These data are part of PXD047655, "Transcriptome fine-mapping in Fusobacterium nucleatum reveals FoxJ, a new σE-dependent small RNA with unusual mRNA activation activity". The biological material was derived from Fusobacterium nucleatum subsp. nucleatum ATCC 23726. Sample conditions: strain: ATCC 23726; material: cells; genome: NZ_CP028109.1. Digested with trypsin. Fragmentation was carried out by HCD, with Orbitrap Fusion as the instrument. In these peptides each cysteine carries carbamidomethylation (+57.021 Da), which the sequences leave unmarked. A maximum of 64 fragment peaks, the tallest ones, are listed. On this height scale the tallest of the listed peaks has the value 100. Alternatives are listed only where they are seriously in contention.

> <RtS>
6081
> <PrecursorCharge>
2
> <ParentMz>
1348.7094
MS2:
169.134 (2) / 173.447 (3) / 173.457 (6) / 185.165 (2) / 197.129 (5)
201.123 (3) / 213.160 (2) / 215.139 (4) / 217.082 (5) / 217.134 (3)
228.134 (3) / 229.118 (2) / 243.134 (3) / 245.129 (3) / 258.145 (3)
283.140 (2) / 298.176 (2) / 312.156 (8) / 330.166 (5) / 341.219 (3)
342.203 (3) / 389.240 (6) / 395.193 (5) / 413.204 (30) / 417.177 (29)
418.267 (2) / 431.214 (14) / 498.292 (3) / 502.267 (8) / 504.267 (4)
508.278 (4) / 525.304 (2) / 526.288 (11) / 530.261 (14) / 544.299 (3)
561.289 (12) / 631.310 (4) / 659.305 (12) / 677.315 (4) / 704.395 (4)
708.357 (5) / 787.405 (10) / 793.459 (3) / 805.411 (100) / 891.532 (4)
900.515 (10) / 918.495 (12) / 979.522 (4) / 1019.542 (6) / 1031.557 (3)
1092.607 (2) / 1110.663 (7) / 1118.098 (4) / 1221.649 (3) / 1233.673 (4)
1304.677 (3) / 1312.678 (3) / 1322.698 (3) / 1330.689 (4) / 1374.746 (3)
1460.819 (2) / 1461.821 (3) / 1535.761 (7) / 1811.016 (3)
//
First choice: AGVITTLHGEIETPVFMPVGTQATVK - 90%
Mods: none | Chemical formula: C121H198N30O37S | Calculated mass: 2695.4255 Da | Precursor error: -7.9 ppm | Matched intensity: 11% | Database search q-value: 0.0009 | From protein: Queuine tRNA-ribosyltransferase (tgt, Q8RDN0) | Protein positions: 18-43 | Species: Fusobacterium nucleatum
Annotated peaks: 418.267 -> y4; 704.395 -> y7; 900.515 -> y9; 1031.557 -> y10; 1374.746 -> y13; 228.134 -> b3; 341.219 -> b4; 793.459 -> b8; 979.522 -> b10; 1092.607 -> b11; 1221.649 -> b12; 1322.698 -> b13; 525.304 -> b6-H2O; 1304.677 -> b13-H2O